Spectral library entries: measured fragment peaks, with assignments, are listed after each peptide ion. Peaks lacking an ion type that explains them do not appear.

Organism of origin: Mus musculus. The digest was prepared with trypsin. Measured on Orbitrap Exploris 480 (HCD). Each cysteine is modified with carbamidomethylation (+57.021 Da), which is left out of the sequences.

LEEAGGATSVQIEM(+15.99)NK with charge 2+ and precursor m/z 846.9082
102.0551 12 imm(E)
129.1027 9 y(1)-H2O
147.1136 6 y(1)
173.0922 10 int. AT
183.0777 6 int. EA-H2O
186.0876 6 int. AGG
201.0869 7 int. EA
215.1391 83 a(2)
241.0835 5 int. EE-H2O
243.1340 100 b(2)
257.1241 8 int. AGGA
259.0945 14 int. EE
261.1553 13 y(2)
287.1353 7 int. GGAT
312.1207 9 int. EEA-H2O
330.1295 14 int. EEA
354.1682 6 b(3)-H2O
372.1763 45 b(3)
408.1932 30 y(3)
443.2156 8 b(4)
473.2361 17 y(4)-CH4SO
519.2235 14 y(4)-H2O
520.2156 5 y(4)-NH3
537.2336 56 y(4)
586.3191 10 y(5)-CH4SO
600.2990 5 a(7)
610.2863 5 b(7)-H2O
628.2916 7 b(7)
650.3198 29 y(5)
714.3765 16 y(6)-CH4SO
760.3689 5 y(6)-H2O
761.3533 19 y(6)-NH3
778.3774 31 y(6)
813.4476 10 y(7)-CH4SO
877.4474 20 y(7)
900.4827 15 y(8)-CH4SO
964.4764 35 y(8)
1001.5261 24 y(9)-CH4SO
1065.5272 41 y(9)
1072.5664 8 y(10)-CH4SO
1136.5559 14 y(10)
1186.6069 28 y(12)-CH4SO
1193.5898 20 y(11)
1250.6073 41 y(12)
1257.6406 15 y(13)-CH4SO
1321.6530 19 y(13)
1386.6912 8 y(14)-CH4SO
1450.6769 7 y(14)
Confidence: very strong, 99%

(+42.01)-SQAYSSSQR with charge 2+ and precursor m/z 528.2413
101.0709 28 imm(Q)
102.0553 6 a(1)
130.0500 7 b(1)
136.0756 20 imm(Y)
158.0924 3 y(1)-NH3
172.1083 4 int. QA-CO
175.1188 15 y(1)
198.0871 6 int. SQ-H2O
200.1033 4 int. QA
216.0979 4 int. SQ
240.0977 100 b(2)-H2O
258.1090 37 b(2)
286.1523 5 y(2)-NH3
303.1762 4 y(2)
311.1360 4 b(3)-H2O
329.1456 35 b(3)
373.1825 4 y(3)-NH3
390.2110 11 y(3)
454.7126 15 y(8)-H2O++
460.2152 3 y(4)-NH3
477.2408 28 y(4)
546.2621 4 y(5)-H2O
564.2730 98 y(5)
709.3220 6 y(6)-H2O
710.3112 6 y(6)-NH3
727.3367 100 y(6)
798.3732 63 y(7)
909.4036 7 y(8)-NH3
Confidence: very strong, 99%

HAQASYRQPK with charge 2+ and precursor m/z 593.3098
110.0712 100 imm(H)
129.1023 2 y(1)-H2O
136.0752 2 imm(Y)
147.1131 2 y(1)
181.1085 40 a(2)
200.1030 3 int. AQ
209.1033 80 b(2)
226.1542 2 y(2)-H2O
244.1659 7 y(2)
319.1515 22 b(3)-H2O
320.1372 2 b(3)-NH3
337.1621 6 b(3)
355.1980 5 y(3)-NH3
407.7000 4 b(7)++
408.2002 5 b(4)
471.7296 7 b(8)++
480.2596 2 y(8)-H2O++
480.7466 4 y(8)-NH3++
489.2631 3 y(8)++
495.2299 2 b(5)
520.2561 3 b(9)++
524.7798 12 y(9)++
528.3242 3 y(4)
584.3054 10 prec-H2O++
584.7993 16 prec-NH3++
691.3911 5 y(5)
761.3943 2 y(6)-NH3
778.4188 14 y(6)
814.3997 3 b(7)
831.4360 2 y(7)-H2O
832.4233 5 y(7)-NH3
849.4517 39 y(7)
942.4573 5 b(8)
959.5039 6 y(8)-H2O
960.4927 16 y(8)-NH3
977.5162 76 y(8)
1031.5248 9 y(9)-NH3
1048.5543 55 y(9)
Confidence: very strong, 99%

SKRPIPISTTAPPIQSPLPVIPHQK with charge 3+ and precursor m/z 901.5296
183.1494 18 int. PI-CO
185.0922 5 int. SP
211.1440 11 int. PI
235.1193 14 int. PH
257.1612 6 y(2)-H2O
258.1430 6 y(2)-NH3
275.1725 12 y(2)
298.1764 4 int. PIS
308.1969 14 int. PIP
363.1765 10 int. PHQ
372.2372 4 b(3)
409.7486 12 y(7)++
412.2300 11 y(3)
436.2556 23 int. PPIQ
491.2721 6 y(4)-H2O
509.2832 100 y(4)
532.3173 9 b(10)-H2O++
541.3220 6 b(10)++
567.8349 13 b(11)-H2O++
576.8383 11 b(11)++
582.3719 8 b(5)
616.3602 5 b(12)-H2O++
622.3670 11 y(5)
625.3672 9 b(12)++
673.8954 7 b(13)++
727.4297 5 y(13)++
730.4310 5 b(14)++
766.9509 4 y(14)-H2O++
767.4469 8 y(14)-NH3++
775.9572 83 y(14)++
792.5120 6 b(7)
794.4655 7 b(15)++
818.4891 42 y(7)
837.9853 9 b(16)++
1028.6268 31 y(9)
1053.6385 4 a(10)
1081.6404 11 b(10)
1097.6458 4 b(21)++
1108.6501 10 y(21)-H2O++
1115.6617 22 y(10)
1124.6808 52 a(11)
1152.6738 86 b(11)
1226.6973 9 y(11)-NH3
1243.7161 8 y(11)
1453.8567 13 y(13)
1459.8635 6 b(14)
1550.9058 12 y(14)
Confidence: very strong, 99%

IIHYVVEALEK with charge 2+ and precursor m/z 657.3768
102.0549 12 imm(E)
110.0713 100 imm(H)
129.1022 23 y(1)-H2O
130.0863 19 y(1)-NH3
136.0760 6 imm(Y)
147.1129 31 y(1)
199.1451 4 int. VV
199.1806 30 a(2)
227.1754 6 b(2)
229.1181 4 int. VE
235.1462 3 int. YV-CO
251.1505 12 int. IH
258.1448 26 y(2)-H2O
263.1396 6 int. YV
273.1349 25 int. HY-CO
276.1557 20 y(2)
300.1546 9 int. VEA
301.1287 35 int. HY
314.1729 4 int. EAL
346.2239 11 b(3)-H2O
362.2091 4 int. YVV
364.2343 57 b(3)
389.2399 11 y(3)
399.2248 8 int. VVEA
400.1963 12 int. HYV
413.2390 5 int. VEAL
414.2148 7 int. IHY
460.2786 21 y(4)
527.2980 13 b(4)
535.2840 5 y(9)-H2O++
544.2925 64 y(9)++
589.3165 16 y(5)
600.8359 6 y(10)++
626.3705 13 b(5)
688.3881 18 y(6)
725.4363 8 b(6)
787.4562 43 y(7)
854.4796 11 b(7)
950.5210 57 y(8)
1087.5782 15 y(9)
Confidence: very strong, 99%